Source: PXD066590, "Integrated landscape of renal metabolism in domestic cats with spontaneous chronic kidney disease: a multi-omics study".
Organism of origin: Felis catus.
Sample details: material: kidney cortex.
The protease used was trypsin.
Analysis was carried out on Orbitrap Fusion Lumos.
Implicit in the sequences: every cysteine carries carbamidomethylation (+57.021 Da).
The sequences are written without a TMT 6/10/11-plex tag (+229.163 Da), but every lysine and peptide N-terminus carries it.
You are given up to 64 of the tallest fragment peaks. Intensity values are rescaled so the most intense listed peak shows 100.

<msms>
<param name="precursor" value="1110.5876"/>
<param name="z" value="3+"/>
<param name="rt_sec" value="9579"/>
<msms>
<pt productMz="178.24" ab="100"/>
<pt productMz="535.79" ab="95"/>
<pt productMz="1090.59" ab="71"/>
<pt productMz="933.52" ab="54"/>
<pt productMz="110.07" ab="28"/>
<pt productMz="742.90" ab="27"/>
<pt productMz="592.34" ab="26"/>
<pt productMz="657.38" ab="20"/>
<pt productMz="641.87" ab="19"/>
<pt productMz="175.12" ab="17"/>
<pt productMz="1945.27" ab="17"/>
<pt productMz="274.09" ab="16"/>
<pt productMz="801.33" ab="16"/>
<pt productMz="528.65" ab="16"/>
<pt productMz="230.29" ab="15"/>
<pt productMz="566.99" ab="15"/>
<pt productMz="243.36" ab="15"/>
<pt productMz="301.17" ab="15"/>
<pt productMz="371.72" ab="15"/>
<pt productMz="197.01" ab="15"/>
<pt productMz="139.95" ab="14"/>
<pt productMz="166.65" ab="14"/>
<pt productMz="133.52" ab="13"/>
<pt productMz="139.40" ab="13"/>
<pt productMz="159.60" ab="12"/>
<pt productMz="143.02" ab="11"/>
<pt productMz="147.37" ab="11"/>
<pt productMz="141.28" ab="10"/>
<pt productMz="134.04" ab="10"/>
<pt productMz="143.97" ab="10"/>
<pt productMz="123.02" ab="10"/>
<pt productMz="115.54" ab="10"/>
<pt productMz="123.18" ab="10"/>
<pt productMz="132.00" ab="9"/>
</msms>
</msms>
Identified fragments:
175.12  y1
1090.59  y9
657.38  b4
933.52  b6
535.79  b7^2
592.34  b8^2
641.87  b9^2
742.90  b11^2
110.07  imm H
Best match: LAQDYLHIVDSLELPTSDPQYLTELAR, probable
PTMs: only the fixed ones; Monoisotopic mass: 3328.7394 Da; Error: +0.5 ppm; Protein match: Large ribosomal subunit protein uL4m (MRPL4, A0ABI7Z8E4); Taxon: Felis catus